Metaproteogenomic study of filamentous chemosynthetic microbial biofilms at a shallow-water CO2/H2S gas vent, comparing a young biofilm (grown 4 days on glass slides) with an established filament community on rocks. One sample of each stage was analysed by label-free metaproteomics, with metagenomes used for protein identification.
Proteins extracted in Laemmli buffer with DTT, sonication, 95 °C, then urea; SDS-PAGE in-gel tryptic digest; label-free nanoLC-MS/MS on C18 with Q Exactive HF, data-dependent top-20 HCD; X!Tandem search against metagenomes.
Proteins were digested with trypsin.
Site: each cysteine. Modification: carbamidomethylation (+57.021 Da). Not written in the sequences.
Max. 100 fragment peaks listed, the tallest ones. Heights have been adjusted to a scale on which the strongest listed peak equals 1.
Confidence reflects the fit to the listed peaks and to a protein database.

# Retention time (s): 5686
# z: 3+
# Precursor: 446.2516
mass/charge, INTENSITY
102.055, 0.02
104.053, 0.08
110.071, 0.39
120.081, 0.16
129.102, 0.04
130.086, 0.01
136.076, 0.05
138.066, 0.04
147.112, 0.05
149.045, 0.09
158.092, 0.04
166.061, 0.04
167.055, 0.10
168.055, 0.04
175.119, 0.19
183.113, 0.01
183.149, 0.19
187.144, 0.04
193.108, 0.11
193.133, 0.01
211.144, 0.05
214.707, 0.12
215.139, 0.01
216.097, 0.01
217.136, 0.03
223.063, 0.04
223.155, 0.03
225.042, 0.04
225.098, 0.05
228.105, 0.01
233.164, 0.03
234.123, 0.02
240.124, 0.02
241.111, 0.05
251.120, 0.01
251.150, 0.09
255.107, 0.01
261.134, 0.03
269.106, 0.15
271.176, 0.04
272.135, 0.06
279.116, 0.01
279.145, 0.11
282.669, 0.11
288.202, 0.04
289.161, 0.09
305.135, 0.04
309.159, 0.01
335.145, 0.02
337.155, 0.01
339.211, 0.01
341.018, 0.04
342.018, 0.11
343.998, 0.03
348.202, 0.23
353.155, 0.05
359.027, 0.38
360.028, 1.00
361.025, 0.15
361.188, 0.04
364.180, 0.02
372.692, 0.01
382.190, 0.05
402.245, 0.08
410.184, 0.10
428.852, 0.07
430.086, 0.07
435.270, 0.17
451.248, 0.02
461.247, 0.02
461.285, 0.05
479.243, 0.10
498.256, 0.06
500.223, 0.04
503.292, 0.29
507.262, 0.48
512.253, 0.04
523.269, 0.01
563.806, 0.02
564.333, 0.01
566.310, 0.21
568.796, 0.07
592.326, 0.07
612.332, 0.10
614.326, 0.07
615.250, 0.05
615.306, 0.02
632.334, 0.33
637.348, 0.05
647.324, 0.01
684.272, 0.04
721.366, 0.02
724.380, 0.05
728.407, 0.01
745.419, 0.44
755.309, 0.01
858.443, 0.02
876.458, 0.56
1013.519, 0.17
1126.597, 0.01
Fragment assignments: 102.055 (immonium E); 104.053 (immonium M); 110.071 (immonium H); 158.092 (y1-NH3); 175.119 (y1); 183.149 (a2); 187.144 (int TI-CO); 193.133 (b2-H2O); 211.144 (b2); 215.139 (int TI); 223.155 (int IH-CO); 241.111 (int HM-CO); 251.150 (int IH); 269.106 (int HM); 272.135 (y2-NH3); 289.161 (y2); 348.202 (int PIH); 382.190 (int IHM); 402.245 (y3); 461.285 (b4); 479.243 (int PIHM); 498.256 (y8-H2O++); 503.292 (y4); 507.262 (y8++); 563.806 (y9++); 564.333 (a5); 592.326 (b5); 612.332 (y10++); 614.326 (y5-H2O); 615.306 (y5-NH3); 632.334 (y5); 721.366 (int PIHMIE); 745.419 (y6); 858.443 (y7-H2O); 876.458 (y7); 1013.519 (y8); 1126.597 (y9)
Match: IPIHMIETINR 0.99
Modifications: none | Theoretical neutral mass: 1335.7333 Da | Error: -0.2 ppm | Intensity explained: 51% | Cleavages seen: 10 of 10 | Precursor neutral mass: 1335.733 Da | Residues whose order the peaks leave open: none